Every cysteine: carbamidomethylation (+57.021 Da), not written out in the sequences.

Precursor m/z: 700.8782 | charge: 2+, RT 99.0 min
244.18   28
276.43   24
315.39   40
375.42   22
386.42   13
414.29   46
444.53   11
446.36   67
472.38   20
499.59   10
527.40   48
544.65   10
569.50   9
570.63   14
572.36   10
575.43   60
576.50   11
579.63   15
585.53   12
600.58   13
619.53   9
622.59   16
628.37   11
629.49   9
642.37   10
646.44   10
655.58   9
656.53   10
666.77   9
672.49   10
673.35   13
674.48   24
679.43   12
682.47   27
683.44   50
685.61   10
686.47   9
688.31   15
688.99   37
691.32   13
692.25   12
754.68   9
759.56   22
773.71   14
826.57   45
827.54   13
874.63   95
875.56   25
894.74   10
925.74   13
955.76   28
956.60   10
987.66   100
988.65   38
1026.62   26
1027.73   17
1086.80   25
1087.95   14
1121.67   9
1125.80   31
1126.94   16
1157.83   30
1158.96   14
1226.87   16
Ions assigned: 244.18 (b2), 276.43 (y2), 315.39 (b3), 375.42 (y3), 386.42 (a4), 414.29 (b4), 446.36 (y4), 527.40 (b5), 575.43 (y5), 576.50 (y5 iso1), 579.63 (y11++), 642.37 (b6), 672.49 (y12++), 759.56 (y7), 826.57 (b8), 827.54 (b8 iso1), 874.63 (y8), 875.56 (y8 iso1), 987.66 (y9), 988.65 (y9 iso1), 1026.62 (b10), 1027.73 (b10 iso1), 1086.80 (y10), 1087.95 (y10 iso1), 1125.80 (b11), 1126.94 (b11 iso1), 1157.83 (y11), 1158.96 (y11 iso1), 1226.87 (b12)
Possible identities:
#1 GWAVIDALEAVTR (0.99)
PTMs: none
Error: -2.9 ppm
Protein: Oxidoreductase, aldo/keto reductase family (MXAN_0391, Q1DFB1)
Position in protein: 252-264
Order not fixed by the main ion series: A7-L8

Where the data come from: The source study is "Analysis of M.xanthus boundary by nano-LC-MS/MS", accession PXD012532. Sample source (organism): Myxococcus xanthus DK 1622. Experimental condition: strain: DK1622; material: colony cells from interaction zone; medium: CTT agar (1.5%); pairing: wild type with wild type (non-boundary); genotype: wild type. The proteins underwent trypsin digestion. Spectra were acquired by CID fragmentation; the instrument was LTQ Orbitrap Velos. Fragments were measured at unit resolution, so match them within 0.5 m/z.